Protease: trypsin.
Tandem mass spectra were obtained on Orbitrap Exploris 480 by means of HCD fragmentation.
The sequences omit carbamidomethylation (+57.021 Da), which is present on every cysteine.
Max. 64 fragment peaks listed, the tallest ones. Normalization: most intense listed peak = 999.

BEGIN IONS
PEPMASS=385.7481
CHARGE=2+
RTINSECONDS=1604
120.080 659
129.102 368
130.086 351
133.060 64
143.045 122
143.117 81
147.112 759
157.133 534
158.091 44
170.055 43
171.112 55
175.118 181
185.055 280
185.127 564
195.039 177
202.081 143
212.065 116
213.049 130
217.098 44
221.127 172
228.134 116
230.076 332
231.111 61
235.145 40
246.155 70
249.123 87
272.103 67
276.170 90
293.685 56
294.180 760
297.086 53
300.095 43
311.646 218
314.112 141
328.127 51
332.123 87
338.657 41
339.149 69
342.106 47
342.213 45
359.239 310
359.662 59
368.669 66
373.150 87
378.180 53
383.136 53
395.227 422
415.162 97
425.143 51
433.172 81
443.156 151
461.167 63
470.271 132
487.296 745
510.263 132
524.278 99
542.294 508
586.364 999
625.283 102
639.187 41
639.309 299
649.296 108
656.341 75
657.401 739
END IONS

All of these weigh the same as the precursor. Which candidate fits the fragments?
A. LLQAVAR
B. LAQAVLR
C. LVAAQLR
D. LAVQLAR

D, which is LAVQLAR.

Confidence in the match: 0.99
Interpreted peaks:
y1 175.118
y2 246.155
y3 359.239
y4 487.296
y5 586.364
y5++ 293.685
y6 657.401
b2 185.127
y1-NH3 158.091
y3-NH3 342.213
y4-NH3 470.271
b4-NH3 395.227
a2 157.133